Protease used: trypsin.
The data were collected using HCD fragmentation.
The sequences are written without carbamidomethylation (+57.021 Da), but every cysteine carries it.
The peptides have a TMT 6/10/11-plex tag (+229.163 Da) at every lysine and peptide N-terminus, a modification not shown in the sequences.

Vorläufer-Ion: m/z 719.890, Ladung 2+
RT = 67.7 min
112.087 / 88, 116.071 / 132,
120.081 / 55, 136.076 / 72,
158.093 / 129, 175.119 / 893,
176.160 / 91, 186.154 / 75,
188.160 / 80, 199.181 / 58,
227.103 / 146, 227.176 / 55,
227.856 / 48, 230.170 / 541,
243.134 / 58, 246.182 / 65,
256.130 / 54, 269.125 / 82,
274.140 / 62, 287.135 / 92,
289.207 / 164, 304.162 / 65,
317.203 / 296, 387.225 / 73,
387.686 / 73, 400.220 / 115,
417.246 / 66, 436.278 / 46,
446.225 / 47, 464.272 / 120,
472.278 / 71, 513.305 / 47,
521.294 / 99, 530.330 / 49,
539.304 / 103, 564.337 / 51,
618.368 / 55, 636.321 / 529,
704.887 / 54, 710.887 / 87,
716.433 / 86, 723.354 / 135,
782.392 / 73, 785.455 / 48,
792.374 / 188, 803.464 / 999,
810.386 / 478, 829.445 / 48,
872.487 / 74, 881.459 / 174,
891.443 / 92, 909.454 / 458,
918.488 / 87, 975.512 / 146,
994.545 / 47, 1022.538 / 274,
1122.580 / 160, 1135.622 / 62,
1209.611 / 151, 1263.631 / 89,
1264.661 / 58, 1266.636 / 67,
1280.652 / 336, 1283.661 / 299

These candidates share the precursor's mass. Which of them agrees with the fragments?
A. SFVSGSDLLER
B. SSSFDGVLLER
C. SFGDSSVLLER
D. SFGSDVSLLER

C, i.e. SFGDSSVLLER. Number of matched b and y ions: 12 for A, 11 for B, 19 for C and 16 for D.

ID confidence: near certain
Marked peaks: 175.119 y1, 304.162 y2, 417.246 y3, 530.330 y4, 716.433 y6, 803.464 y7, 918.488 y8, 975.512 y9, 1122.580 y10, 317.203 b1, 464.272 b2, 521.294 b3, 636.321 b4, 723.354 b5, 810.386 b6, 909.454 b7, 1022.538 b8, 1135.622 b9, 1264.661 b10, 158.093 y1-NH3, 287.135 y2-NH3, 400.220 y3-NH3, 513.305 y4-NH3, 785.455 y7-H2O, 792.374 b6-H2O, 891.443 b7-H2O, 289.207 a1, 436.278 a2, 782.392 a6, 881.459 a7, 994.545 a8, 710.887 p-H2O(2+), 199.181 internal LL-CO, 227.176 internal LL, 243.134 internal LE, 256.130 internal SSV-H2O, 274.140 internal SSV, 387.225 internal SSVL, 112.087 imm. R-NH3, 120.081 imm. F, 230.170 cleaved tag